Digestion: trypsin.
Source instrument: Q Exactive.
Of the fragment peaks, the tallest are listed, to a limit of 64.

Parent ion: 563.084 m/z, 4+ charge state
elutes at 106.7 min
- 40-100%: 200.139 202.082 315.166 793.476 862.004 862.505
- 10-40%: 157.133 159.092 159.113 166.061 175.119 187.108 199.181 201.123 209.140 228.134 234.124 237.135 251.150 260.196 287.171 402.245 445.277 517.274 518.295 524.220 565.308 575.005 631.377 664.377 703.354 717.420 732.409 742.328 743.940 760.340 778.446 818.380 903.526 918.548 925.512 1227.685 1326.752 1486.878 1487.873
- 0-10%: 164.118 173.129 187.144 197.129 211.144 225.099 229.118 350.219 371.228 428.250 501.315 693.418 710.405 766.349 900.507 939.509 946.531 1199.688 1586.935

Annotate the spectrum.
260.196 is y2 | 445.277 is y4 | 903.526 is y8 | 693.418 is y12++ | 1486.878 is y13 | 743.940 is y13++ | 793.476 is y14++ | 862.004 is y15++ | 575.005 is y15+++ | 918.548 is y16++ | 717.420 is y19+++ | 187.108 is b2 | 664.377 is b6 | 371.228 is y3-NH3 | 428.250 is y4-NH3 | 159.113 is a2 | 315.166 is int. SNI | 350.219 is int. IHV | 862.505 is y15++ 13C | 1487.873 is y13 13C

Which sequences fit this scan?
1) VSNIIHVTNLVRPFTLGQLK, 99%

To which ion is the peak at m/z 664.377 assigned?
At m/z 664.377 the ion is b6, which denotes the first 6 residues (VSNIIH), charge 1+.